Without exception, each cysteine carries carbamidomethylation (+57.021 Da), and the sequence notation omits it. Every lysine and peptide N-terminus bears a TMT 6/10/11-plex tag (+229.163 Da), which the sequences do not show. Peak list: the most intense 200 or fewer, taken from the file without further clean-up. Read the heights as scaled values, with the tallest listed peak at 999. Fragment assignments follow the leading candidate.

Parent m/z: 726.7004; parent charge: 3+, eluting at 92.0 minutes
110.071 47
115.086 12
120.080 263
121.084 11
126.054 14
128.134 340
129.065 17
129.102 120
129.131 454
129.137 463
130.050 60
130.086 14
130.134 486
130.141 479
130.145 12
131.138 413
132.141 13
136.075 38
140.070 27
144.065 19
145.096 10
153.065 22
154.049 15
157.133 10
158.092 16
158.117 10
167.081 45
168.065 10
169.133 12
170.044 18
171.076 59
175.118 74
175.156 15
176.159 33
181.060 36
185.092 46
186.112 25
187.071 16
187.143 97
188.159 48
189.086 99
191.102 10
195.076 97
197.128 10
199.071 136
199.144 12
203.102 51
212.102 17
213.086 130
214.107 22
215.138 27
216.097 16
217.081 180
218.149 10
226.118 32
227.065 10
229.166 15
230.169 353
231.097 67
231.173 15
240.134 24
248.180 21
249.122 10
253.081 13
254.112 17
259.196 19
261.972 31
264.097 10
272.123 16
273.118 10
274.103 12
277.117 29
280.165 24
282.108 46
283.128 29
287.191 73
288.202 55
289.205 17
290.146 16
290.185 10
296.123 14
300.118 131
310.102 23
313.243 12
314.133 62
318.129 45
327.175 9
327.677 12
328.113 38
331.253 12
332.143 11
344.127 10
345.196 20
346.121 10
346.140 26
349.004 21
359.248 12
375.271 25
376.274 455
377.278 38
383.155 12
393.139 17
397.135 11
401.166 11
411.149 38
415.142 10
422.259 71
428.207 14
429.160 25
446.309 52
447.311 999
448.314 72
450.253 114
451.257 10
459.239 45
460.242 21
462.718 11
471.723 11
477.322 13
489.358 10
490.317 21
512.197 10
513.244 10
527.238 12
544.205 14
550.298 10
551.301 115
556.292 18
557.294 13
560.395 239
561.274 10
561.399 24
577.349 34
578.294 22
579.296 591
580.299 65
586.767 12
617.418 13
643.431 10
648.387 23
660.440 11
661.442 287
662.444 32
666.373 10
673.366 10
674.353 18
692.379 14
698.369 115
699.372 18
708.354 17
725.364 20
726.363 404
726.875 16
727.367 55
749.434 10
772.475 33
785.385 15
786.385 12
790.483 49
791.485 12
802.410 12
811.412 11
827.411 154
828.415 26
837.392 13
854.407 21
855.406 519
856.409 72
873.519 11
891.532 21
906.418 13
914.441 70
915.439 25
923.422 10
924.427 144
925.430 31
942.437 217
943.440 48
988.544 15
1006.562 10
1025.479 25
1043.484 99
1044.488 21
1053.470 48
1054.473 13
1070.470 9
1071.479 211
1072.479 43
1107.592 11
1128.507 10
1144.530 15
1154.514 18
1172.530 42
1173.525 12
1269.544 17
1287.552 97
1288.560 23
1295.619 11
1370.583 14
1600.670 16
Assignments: immonium F at 120.080; immonium F iso1 at 121.084; reporter at 128.134; reporter at 129.131; reporter at 129.137; reporter at 130.134; reporter at 130.141; reporter at 130.145; reporter at 131.138; reporter iso1 at 132.141; immonium Y at 136.075; internal TI-CO at 187.143; internal ES-CO at 189.086; internal TI-H2O at 197.128; internal ES-H2O at 199.071; internal ET-CO at 203.102; internal ET-H2O at 213.086; internal TI at 215.138; internal ES at 217.081; whole tag at 230.169; internal ET at 231.097; whole tag iso1 at 231.173; internal EF-CO at 249.122; a1 at 259.196; internal EF at 277.117; b1 at 287.191; internal SET-H2O at 300.118; internal TET-H2O at 314.133; internal SET at 318.129; internal ESE-H2O at 328.113; internal TET at 332.143; internal ESE at 346.121; y1-NH3 at 359.248; y1 at 376.274; y1 iso1 at 377.278; a2 at 422.259; y2 at 447.311; y2 iso1 at 448.314; b2 at 450.253; b2 iso1 at 451.257; a3 at 551.301; y3 at 560.395; y3 iso1 at 561.399; b3 at 579.296; b3 iso1 at 580.299; y4-H2O at 643.431; y4 at 661.442; y4 iso1 at 662.444; b4-H2O at 708.354; y5-H2O at 772.475; y5 at 790.483; y5 iso1 at 791.485; a5 at 827.411; a5 iso1 at 828.415; b5-H2O at 837.392; b5 at 855.406; b5 iso1 at 856.409; y6-H2O at 873.519; y6 at 891.532; a6 at 914.441; a6 iso1 at 915.439; b6-H2O at 924.427; b6-H2O iso1 at 925.430; b6 at 942.437; b6 iso1 at 943.440; y7-H2O at 988.544; y7 at 1006.562; a7 at 1043.484; a7 iso1 at 1044.488; b7-H2O at 1053.470; b7-H2O iso1 at 1054.473; b7 at 1071.479; b7 iso1 at 1072.479; a8 at 1144.530; b8-H2O at 1154.514; b8 at 1172.530; b8 iso1 at 1173.525; b9-H2O at 1269.544; b9 at 1287.552; b9 iso1 at 1288.560; b10-H2O at 1370.583; b12-H2O at 1600.670
Proposed sequence: GYEFESETDTETIAK
Confidence: 0.99
Modified residues: only the fixed ones; Calculated monoisotopic mass: 2177.0782 Da; Explained intensity: 77%; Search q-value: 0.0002; From protein: Glutamine--fructose-6-phosphate aminotransferase [isomerizing] 2 (GFPT2, O94808); Measured neutral mass: 2177.079 Da; Order not shown by the fragments: F4-E5

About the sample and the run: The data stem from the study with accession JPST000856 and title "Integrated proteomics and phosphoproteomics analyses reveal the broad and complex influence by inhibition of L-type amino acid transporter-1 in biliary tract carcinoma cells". Material from Homo sapiens was analysed. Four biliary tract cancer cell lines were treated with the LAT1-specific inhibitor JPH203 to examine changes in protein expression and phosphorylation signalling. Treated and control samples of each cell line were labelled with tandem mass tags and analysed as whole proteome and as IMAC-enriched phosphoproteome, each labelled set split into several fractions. Sample details: strain: KKU-100; material: biliary tract cancer cells; extract: whole proteome. Protease: trypsin. Spectra from Q Exactive.